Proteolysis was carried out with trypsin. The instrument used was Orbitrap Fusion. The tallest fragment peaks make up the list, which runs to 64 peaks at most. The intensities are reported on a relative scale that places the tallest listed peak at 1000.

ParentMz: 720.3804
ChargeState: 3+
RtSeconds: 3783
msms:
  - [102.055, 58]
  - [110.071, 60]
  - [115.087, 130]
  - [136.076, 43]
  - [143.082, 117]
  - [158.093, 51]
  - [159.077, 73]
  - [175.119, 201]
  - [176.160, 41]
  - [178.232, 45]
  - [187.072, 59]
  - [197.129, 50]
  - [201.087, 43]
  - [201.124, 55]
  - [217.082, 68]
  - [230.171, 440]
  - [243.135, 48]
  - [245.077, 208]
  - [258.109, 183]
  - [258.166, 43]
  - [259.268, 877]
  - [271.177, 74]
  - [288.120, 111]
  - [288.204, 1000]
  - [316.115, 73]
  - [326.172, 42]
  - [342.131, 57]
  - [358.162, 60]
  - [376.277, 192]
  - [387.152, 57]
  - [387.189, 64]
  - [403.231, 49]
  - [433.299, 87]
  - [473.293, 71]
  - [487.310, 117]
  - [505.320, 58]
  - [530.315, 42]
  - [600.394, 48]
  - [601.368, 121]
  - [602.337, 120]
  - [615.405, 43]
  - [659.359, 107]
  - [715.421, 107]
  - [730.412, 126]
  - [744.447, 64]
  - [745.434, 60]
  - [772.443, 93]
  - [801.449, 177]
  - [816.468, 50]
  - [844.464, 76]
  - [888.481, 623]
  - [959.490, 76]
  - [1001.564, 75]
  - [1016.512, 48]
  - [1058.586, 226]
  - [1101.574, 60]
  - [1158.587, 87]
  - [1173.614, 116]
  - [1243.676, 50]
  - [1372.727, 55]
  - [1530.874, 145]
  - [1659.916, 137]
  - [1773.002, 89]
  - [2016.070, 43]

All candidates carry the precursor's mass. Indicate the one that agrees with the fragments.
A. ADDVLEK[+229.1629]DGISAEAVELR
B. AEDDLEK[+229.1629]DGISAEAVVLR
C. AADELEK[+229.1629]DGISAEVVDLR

Pick C, AADELEK[+229.1629]DGISAEVVDLR. A count of matched b and y ions gives 4 for A, 4 for B and 18 for C.

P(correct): 0.99
Matched peaks:
102.06 immonium E
115.09 a2
143.08 b2
158.09 y1-17
159.08 SA internal
175.12 y1
187.07 AD internal
201.09 AE internal
201.12 IS internal
217.08 DE-28 internal
230.17 whole tag
243.14 EL internal
245.08 DE internal
258.11 b3
271.18 y2-17
288.12 SAE internal
288.20 y2
316.12 ADE internal
358.16 DEL internal
387.15 b4
387.19 SAEV internal
403.23 y3
473.29 K[+229.1629]D internal
487.31 EK[+229.1629] internal
530.32 K[+229.1629]DG internal
600.39 LEK[+229.1629] internal
601.37 y5
602.34 EK[+229.1629]D internal
659.36 EK[+229.1629]DG internal
715.42 LEK[+229.1629]D internal
730.41 y6
801.45 y7
888.48 y8
1001.56 y9
1058.59 y10
1101.57 b8
1158.59 b9
1173.61 y11
1530.87 y12
1659.92 y13
1773.00 y14